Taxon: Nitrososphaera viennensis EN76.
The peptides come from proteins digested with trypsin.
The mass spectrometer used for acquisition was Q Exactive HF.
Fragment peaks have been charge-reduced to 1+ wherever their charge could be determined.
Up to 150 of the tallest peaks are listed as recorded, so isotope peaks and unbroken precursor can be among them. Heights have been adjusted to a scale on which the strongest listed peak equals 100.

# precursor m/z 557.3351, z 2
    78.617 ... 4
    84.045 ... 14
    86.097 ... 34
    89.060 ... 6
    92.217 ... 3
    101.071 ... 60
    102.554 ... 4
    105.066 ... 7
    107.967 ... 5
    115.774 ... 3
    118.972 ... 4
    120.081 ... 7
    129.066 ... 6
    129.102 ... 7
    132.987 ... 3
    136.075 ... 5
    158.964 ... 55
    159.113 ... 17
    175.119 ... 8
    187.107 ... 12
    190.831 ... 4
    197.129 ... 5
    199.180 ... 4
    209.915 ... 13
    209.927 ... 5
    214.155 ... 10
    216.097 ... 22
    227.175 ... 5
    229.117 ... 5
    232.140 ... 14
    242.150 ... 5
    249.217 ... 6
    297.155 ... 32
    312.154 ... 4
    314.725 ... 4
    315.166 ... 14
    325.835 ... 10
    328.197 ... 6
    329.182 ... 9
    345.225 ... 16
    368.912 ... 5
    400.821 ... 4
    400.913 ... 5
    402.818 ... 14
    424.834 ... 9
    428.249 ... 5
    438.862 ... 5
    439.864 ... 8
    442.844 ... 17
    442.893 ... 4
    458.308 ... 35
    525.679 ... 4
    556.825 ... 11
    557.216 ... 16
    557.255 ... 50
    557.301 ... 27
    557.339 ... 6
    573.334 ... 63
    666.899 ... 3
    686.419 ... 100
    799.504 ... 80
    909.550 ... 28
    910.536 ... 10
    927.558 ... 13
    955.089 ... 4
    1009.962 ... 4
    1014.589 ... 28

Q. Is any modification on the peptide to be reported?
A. Negative.

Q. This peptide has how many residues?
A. It contains 10 residues.

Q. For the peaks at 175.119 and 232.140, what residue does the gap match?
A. A difference of 57.021 is observed; it matches glycine (G), residue mass 57.021.

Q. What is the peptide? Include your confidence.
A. VSQLLDILGR [high, 99%]

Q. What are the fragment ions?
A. y1 175.119, y2 232.140, y3 345.225, y4 458.308, y5 573.334, y6 686.419, y7 799.504, y8 927.558, y9 1014.589, b2 187.107, b3 315.166, b4 428.249, y3-NH3 328.197, y8-H2O 909.550, y8-NH3 910.536, b3-H2O 297.155, a2 159.113, int(LL-CO) 199.180, int(QL-CO) 214.155, int(SQ) 216.097, int(LL) 227.175, int(LD) 229.117, int(QL) 242.150, int(SQL) 329.182, imm Q-NH3 84.045, imm L/I 86.097, imm Q 101.071

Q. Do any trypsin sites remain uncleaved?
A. Zero.